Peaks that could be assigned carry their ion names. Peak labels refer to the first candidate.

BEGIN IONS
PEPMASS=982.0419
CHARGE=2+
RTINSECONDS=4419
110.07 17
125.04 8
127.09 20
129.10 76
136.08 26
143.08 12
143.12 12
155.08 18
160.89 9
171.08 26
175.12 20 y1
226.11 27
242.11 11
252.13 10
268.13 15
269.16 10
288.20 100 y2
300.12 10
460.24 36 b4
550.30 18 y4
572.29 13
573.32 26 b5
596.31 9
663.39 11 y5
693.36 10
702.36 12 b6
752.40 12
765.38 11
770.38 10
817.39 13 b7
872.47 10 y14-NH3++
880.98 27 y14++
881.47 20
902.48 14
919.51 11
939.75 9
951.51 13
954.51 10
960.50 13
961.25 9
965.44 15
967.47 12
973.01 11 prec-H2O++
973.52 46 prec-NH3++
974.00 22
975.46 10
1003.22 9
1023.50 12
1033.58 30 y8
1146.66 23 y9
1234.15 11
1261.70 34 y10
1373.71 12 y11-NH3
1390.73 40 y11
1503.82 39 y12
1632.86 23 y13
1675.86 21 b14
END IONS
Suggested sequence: TTKELEDLNQKLFDLR (90%)
Modified residues: none
Theoretical neutral mass: 1962.0422 Da
Mass error: +13.8 ppm
Share of listed intensity explained: 50%
Cleavages seen: 11 of 15
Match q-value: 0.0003
Taxon: Pogona vitticeps
Neutral mass: 1962.069 Da
Stretches of unproven order: N9-K11, F13-D14

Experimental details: Species listed for the study: Anolis carolinensis and Pogona vitticeps. Sample details: material: back skin. Proteins were subjected to digestion with trypsin. MS instrument: Orbitrap Exploris 480 | fragmentation: HCD.